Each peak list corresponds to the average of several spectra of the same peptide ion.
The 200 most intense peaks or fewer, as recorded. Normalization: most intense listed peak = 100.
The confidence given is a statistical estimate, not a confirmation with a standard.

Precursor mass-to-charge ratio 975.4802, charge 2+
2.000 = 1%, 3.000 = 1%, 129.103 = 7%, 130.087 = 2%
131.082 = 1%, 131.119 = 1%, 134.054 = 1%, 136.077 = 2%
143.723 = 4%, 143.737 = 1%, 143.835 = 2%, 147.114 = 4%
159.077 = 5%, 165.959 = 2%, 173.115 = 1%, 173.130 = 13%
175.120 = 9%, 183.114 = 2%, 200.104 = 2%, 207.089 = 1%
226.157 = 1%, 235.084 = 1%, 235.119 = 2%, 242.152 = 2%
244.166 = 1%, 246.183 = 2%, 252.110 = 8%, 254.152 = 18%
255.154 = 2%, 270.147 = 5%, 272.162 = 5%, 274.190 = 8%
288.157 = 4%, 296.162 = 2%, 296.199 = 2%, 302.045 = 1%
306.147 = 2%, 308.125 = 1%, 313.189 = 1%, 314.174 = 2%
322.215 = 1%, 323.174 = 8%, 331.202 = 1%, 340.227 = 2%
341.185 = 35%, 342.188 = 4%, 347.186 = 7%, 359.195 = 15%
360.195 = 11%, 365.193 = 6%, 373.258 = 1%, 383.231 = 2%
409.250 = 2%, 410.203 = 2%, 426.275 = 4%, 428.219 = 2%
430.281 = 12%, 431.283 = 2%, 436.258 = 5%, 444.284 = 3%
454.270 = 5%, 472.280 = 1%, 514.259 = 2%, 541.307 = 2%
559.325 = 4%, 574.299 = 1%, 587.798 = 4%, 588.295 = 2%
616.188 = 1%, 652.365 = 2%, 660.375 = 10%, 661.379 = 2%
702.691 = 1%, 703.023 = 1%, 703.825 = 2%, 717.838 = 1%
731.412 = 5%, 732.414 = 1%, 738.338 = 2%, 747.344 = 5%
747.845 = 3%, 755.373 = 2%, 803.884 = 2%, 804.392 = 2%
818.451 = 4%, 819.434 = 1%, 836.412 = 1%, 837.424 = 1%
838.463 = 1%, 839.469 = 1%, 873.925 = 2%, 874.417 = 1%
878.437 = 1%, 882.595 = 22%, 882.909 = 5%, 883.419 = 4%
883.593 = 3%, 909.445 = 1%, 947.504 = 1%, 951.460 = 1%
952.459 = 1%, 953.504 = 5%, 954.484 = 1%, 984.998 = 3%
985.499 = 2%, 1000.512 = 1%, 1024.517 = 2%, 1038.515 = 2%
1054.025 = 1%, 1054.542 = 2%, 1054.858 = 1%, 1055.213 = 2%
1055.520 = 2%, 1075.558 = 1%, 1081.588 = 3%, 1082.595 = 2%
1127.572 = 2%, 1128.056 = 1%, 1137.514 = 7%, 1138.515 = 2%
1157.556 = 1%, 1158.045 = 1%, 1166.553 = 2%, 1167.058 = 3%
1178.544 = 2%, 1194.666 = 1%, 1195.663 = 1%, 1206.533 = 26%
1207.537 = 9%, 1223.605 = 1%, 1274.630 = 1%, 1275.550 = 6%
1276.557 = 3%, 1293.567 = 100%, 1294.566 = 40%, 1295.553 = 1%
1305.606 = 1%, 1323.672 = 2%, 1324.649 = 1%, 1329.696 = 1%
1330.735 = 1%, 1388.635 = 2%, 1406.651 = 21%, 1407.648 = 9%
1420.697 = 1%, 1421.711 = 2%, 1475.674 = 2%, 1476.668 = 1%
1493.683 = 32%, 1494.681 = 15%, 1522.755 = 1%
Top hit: ASISIRC(+57.02)PSC(+57.02)SATEGVVR (firm, 99%)
PTMs: carbamidomethylation on C7 and carbamidomethylation on C10
Monoisotopic mass: 1948.9459 Da
From protein: Insertion element IS1 7 protein InsA (insA7, P19767)
Protein positions: 2-19
Protein's organism: Escherichia coli
Stretches of unproven order: A1-S2, R6-C10
Identified fragments: 175.120: y1+; 274.190: y2+; 373.258: y3+; 430.281: y4+; 559.325: y5+; 660.375: y6+; 731.412: y7+; 818.451: y8+; 159.077: b2+; 272.162: b3+; 359.195: b4+; 472.280: b5+; 254.152: b3-H2O+; 341.185: b4-H2O+; 454.270: b5-H2O+; 954.484: b9-H2O+; 131.082: a2+; 244.166: a3+; 331.202: a4+; 444.284: a5+; 270.147: internal SIS-H2O; 288.157: internal SIS; 255.154: b3-H2O+ isotope; 342.188: b4-H2O+ isotope; 431.283: y4+ isotope; 661.379: y6+ isotope; 732.414: y7+ isotope

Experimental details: The sample analysed here came from Escherichia coli. Acquired with HCD fragmentation.